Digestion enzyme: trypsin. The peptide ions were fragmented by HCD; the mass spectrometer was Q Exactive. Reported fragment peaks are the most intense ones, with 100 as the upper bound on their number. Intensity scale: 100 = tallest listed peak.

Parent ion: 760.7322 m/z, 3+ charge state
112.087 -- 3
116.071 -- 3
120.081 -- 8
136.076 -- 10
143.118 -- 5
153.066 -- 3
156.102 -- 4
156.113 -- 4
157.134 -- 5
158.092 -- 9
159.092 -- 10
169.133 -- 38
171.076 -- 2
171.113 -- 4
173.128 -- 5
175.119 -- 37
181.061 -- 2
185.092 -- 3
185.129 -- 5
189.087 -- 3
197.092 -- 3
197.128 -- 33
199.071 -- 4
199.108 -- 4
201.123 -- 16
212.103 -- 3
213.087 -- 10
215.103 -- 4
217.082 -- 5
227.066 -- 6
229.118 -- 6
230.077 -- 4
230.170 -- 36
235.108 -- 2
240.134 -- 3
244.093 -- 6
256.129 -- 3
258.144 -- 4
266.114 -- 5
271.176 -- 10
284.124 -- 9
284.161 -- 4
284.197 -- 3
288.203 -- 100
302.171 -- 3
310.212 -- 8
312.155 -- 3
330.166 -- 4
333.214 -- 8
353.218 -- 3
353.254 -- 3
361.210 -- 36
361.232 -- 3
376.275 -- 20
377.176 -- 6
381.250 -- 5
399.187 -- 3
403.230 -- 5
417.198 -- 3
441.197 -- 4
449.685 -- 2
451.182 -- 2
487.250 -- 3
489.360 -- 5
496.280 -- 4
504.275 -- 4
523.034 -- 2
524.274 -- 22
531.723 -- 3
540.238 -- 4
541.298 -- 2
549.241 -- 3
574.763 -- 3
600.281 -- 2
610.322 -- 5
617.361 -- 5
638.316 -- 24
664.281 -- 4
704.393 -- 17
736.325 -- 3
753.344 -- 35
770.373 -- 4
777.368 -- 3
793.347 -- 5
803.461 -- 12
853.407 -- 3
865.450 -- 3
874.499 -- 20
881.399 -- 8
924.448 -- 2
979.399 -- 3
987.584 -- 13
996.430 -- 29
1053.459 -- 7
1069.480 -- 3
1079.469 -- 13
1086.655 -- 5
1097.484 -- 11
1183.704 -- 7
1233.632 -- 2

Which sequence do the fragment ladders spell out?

For precursor m/z 760.7322 and charge 3+: neutral mass 2279.175 Da.

y series, read from the C-terminus, starting from water plus a proton (19.018):
y1 175.119: +156.101 = R
y2 288.203: +113.084 = L/I
y3 403.230: +115.027 = D
y4 504.275: +101.045 = T
y5 617.361: +113.086 = L/I
y6 704.393: +87.032 = S
y7 803.461: +99.068 = V
y8 874.499: +71.038 = A
y9 987.584: +113.085 = L/I
y10 1086.655: +99.071 = V
y11 1183.704: +97.049 = P
The last y ion falls 1096.48 short of MH+, which corresponds to an unresolved gap

Stepping through the b ions from the N-terminus, beginning from a proton (1.007):
b1 361.210: +360.203 = M with the terminal +229.16
b2 524.274: +163.064 = Y
b3 638.316: +114.042 = N
b4 753.344: +115.028 = D
b5 881.399: +128.055 = Q
b6 996.430: +115.031 = D
b7 1097.484: +101.054 = T

Peptide match [TMT6plex]-MYNDQDTPVIAVSLTDIR; calc. mass 2279.167 Da. The mass differences alone cannot distinguish L from I.

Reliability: 0.99
Ion assignments: {"y2": 288.20, "int PV-CO": 169.13, "y1": 175.12, "b1": 361.21, "cleaved tag": 230.17, "b4": 753.34, "int PV": 197.13, "b6": 996.43, "b3": 638.32, "b2": 524.27, "y8": 874.50, "y6": 704.39, "int SL": 201.12, "y9": 987.58, "b7-H2O": 1079.47, "y7": 803.46, "b7": 1097.48, "immonium Y": 136.08, "y2-NH3": 271.18, "y1-NH3": 158.09, "a1": 333.21, "int PVI": 310.21, "b5": 881.40, "y11": 1183.70, "int DQ": 244.09, "int DI": 229.12, "y5": 617.36, "int DT": 217.08, "y10": 1086.66, "int IA": 185.13, "y3": 403.23, "int SL-CO": 173.13, "int PVIA": 381.25, "int IA-CO": 157.13, "int AV-CO": 143.12, "a3": 610.32, "int AVS": 258.14, "int DT-H2O": 199.07, "int TP": 199.11, "int AV": 171.11, "int SLT-H2O": 284.16, "y4": 504.28, "a2": 496.28, "int ND": 230.08, "int LTD": 330.17, "y4-NH3": 487.25, "int DT-CO": 189.09, "a7": 1069.48, "int AVS-H2O": 240.13, "a5": 853.41, "int SLT": 302.17, "b6-NH3": 979.40, "int LTD-H2O": 312.16, "immonium R-NH3": 112.09, "int SLTD": 417.20, "int VIA": 284.20}